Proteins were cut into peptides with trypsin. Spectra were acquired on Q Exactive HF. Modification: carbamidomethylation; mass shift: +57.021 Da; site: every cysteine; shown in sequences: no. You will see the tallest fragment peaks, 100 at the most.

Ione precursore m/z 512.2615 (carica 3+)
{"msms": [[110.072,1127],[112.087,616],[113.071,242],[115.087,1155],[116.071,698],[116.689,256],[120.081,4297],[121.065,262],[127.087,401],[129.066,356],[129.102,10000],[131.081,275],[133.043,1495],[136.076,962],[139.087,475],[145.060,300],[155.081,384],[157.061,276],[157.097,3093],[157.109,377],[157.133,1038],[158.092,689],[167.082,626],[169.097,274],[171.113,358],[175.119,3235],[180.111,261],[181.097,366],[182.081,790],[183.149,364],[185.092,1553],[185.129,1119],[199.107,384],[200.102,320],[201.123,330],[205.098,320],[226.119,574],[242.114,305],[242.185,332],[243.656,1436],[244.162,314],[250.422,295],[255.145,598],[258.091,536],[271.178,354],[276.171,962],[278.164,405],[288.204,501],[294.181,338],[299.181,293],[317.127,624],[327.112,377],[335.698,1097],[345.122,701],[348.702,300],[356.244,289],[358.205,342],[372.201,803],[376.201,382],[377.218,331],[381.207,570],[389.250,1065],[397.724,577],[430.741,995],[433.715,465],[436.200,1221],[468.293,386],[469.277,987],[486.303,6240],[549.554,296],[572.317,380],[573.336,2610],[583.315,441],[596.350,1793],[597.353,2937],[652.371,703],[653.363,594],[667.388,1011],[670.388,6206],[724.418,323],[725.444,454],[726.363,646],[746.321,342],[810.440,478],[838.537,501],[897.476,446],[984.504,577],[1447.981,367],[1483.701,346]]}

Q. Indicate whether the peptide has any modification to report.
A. No reportable modification.

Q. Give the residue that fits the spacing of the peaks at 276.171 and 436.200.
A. Between the peaks lies a gap of 160.029, matching cysteine (C) with carbamidomethylation, for which the residue mass is 160.031.

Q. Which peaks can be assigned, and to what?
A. 175.119 is y1, 288.204 is y2, 389.250 is y3, 486.303 is y4, 243.656 is y4++, 573.336 is y5, 670.388 is y6, 335.698 is y6++, 276.171 is b2, 436.200 is b3, 157.109 is y1-H2O, 158.092 is y1-NH3, 271.178 is y2-NH3, 468.293 is y4-H2O, 469.277 is y4-NH3, 278.164 is y5-H2O++, 652.371 is y6-H2O, 653.363 is y6-NH3, 377.218 is y7-H2O++, 810.440 is y8-H2O, 897.476 is y9-H2O, 984.504 is y10-H2O, 145.060 is int SG, 157.097 is int PS-CO, 167.082 is int PS-H2O, 171.113 is int TP-CO, 181.097 is int TP-H2O, 185.092 is int PS, 199.107 is int TP, 258.091 is int CP, 327.112 is int CPS-H2O, 345.122 is int CPS, 112.087 is immonium R-NH3, 120.081 is immonium F, 133.043 is immonium C(cam)

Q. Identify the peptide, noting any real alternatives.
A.
#1 FKCPSSGTPSPTLR (confidence 0.98)

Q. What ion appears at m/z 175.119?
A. Identity of m/z 175.119: y1 - the last residue (R), charge 1+.

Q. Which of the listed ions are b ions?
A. b2 and b3.

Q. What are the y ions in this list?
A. y1, y2, y3, y4, y5 and y6.